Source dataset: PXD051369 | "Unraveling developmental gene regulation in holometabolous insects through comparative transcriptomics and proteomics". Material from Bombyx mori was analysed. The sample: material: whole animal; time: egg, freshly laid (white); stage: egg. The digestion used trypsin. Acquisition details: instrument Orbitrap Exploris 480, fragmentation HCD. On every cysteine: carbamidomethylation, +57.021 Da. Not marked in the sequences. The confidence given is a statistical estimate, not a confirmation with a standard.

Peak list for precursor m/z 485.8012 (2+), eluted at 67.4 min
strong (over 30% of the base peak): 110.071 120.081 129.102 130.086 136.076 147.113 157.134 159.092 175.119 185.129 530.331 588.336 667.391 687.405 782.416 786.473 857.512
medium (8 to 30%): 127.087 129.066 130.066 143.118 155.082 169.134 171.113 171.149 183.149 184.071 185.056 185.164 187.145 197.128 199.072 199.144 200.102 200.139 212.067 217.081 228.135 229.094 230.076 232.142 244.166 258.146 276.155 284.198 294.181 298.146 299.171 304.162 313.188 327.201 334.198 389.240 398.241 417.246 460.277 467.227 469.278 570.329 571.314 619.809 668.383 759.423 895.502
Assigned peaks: y1 = 147.113 | y2 = 276.155 | y3 = 389.240 | y4 = 460.277 | y5 = 588.336 | y6 = 687.405 | y7 = 786.473 | y8 = 857.512 | b2 = 185.129 | b3 = 284.198 | y1-H2O = 129.102 | y1-NH3 = 130.086 | y2-H2O = 258.146 | y5-H2O = 570.329 | y5-NH3 = 571.314 | a2 = 157.134 | int(VQA) = 299.171 | int(QAI) = 313.188 | int(VVQ) = 327.201 | int(AVVQ) = 398.241
Match: LAVVQAIEK
Conf.: 0.99
Explained intensity: 46%
Backbone bonds with an ion: 8 of 8
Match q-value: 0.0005
Measured neutral mass: 969.588 Da
Residues the ladder does not order: none